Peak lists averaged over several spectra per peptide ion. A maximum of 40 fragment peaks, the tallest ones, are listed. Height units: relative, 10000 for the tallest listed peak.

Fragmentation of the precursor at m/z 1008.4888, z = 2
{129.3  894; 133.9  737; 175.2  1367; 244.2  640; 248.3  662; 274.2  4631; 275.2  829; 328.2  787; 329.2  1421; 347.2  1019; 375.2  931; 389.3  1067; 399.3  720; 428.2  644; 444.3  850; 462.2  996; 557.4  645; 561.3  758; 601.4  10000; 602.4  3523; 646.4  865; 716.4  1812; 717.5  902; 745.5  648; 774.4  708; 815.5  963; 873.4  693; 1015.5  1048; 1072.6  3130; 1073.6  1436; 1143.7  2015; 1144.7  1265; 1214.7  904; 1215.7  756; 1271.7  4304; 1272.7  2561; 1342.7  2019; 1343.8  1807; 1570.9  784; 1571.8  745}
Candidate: VSC[Carbamidomethyl]VDLAGAAGSLVDPDDVR
Match confidence: 0.99
Molecular formula: C83H138N24O32S; Matched intensity: 86%; Backbone bonds with an ion: 15 of 19; Residues the ladder does not order: V1-C3, S12-L13, P16-D17
Explained peaks:
ion	m/z
y(1)	175.2
y(2)	274.2
b(3)-18	329.2
b(3)	347.2
y(3)	389.3
b(4)-18	428.2
b(5)	561.3
y(5)	601.4
y(5) M+1	602.4
a(6)	646.4
y(6)	716.4
y(6) M+1	717.5
b(7)	745.5
a(8)	774.4
y(7)	815.5
b(9)	873.4
y(9)	1015.5
y(10)	1072.6
y(10) M+1	1073.6
y(11)	1143.7
y(11) M+1	1144.7
y(12)	1214.7
y(12) M+1	1215.7
y(13)	1271.7
y(13) M+1	1272.7
y(14)	1342.7
y(14) M+1	1343.8
y(16)	1570.9
y(16) M+1	1571.8

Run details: In terms of species, the sample is from Zea mays. The data were collected using HCD fragmentation. Expect fragment mass errors of up to 0.5 m/z.